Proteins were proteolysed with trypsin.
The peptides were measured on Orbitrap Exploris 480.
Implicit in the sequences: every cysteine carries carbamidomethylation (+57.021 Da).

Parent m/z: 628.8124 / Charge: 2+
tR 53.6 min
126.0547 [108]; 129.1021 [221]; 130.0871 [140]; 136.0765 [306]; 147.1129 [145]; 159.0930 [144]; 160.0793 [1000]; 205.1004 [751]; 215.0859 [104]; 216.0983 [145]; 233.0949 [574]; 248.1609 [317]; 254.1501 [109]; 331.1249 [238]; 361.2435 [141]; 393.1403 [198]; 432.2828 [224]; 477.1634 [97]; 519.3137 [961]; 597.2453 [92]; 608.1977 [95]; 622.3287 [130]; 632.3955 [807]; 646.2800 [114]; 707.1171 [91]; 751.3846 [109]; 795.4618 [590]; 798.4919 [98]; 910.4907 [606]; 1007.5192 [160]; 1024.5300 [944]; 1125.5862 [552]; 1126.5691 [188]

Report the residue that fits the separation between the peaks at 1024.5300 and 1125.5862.
With a residue mass of 101.0477, threonine (T) matches the gap of 101.0562.

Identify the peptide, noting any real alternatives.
{"MTNDYISALTK": "almost certain"}

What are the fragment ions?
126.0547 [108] none; 129.1021 [221] y1-H2O; 130.0871 [140] y1-NH3; 136.0765 [306] immonium Y; 147.1129 [145] y1; 159.0930 [144] none; 160.0793 [1000] none; 205.1004 [751] a2; 215.0859 [104] b2-H2O; 216.0983 [145] int TN; 233.0949 [574] b2; 248.1609 [317] y2; 254.1501 [109] none; 331.1249 [238] int TND; 361.2435 [141] y3; 393.1403 [198] int NDY; 432.2828 [224] y4; 477.1634 [97] none; 519.3137 [961] y5; 597.2453 [92] none; 608.1977 [95] b5-NH3; 622.3287 [130] none; 632.3955 [807] y6; 646.2800 [114] none; 707.1171 [91] none; 751.3846 [109] none; 795.4618 [590] y7; 798.4919 [98] none; 910.4907 [606] y8; 1007.5192 [160] none; 1024.5300 [944] y9; 1125.5862 [552] y10; 1126.5691 [188] none

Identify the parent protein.
DNA, SC009 (AO090009000579, Q2UTV2, Aspergillus oryzae), residues 486 to 496.

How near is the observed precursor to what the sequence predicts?
The calculated m/z comes out at 628.8132, for an error of -1.3 ppm.

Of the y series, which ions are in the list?
y1, y2, y3, y4, y5, y6, y7, y8, y9 and y10.

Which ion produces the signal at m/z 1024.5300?
For m/z 1024.5300, the assignment is y9: the last 9 residues (NDYISALTK), charge 1+.